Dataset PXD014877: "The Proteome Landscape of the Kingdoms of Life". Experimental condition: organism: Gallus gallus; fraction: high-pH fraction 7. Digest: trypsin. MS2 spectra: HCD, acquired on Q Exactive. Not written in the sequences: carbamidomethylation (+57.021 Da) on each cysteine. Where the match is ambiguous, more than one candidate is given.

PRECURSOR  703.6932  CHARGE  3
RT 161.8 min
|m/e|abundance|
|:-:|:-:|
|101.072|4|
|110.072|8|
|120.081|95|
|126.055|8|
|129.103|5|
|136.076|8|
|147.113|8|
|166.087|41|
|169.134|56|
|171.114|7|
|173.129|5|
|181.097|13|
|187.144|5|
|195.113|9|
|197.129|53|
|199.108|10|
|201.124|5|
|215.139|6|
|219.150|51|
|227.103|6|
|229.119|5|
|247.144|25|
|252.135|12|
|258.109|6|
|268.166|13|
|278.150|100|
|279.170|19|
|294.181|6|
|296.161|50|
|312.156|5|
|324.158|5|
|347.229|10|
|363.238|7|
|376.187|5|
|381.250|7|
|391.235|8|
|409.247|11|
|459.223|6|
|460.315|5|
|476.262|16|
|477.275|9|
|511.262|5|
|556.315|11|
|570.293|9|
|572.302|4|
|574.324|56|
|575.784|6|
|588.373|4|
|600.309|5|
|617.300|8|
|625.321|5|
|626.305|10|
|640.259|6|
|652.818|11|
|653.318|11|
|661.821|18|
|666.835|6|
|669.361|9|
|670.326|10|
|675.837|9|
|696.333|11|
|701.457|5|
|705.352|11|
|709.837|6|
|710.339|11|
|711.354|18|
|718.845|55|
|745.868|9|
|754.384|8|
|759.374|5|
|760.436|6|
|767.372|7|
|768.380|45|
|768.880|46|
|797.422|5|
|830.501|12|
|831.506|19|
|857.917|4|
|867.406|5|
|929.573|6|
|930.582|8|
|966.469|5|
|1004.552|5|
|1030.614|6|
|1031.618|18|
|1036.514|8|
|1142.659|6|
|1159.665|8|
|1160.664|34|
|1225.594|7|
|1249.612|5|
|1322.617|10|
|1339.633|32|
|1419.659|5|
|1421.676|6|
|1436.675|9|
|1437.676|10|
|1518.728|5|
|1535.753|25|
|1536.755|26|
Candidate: VPPEFVVQHSETANPPTLF
Conf.: near certain, 99%
Runners-up: none found
Mods: none; Elemental formula: C98H145N23O29; Calculated mass: 2108.0579 Da; Error: -0.0 ppm; Share of listed intensity explained: 51%; Bond coverage: 11 of 18; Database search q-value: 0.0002; Neutral mass: 2108.058 Da; Specificity: one end was not made by the enzyme
Annotated peaks: 166.087 = y1, 279.170 = y2, 477.275 = y4, 574.324 = y5, 197.129 = b2, 294.181 = b3, 570.293 = b5, 669.361 = b6, 1249.612 = b11, 625.321 = b11++, 675.837 = b12++, 711.354 = b13++, 1535.753 = b14, 768.380 = b14++, 556.315 = y5-H2O, 666.835 = b12-H2O++, 1518.728 = b14-NH3, 759.374 = b14-H2O++, 169.134 = a2, 278.150 = internal-PPT-H2O, 296.161 = internal-PPT, 324.158 = internal-PPE, 376.187 = internal-EFV, 409.247 = internal-PPTL, 101.072 = immonium Q, 110.072 = immonium H, 120.081 = immonium F, 768.880 = b14++ 13C, 1536.755 = b14 13C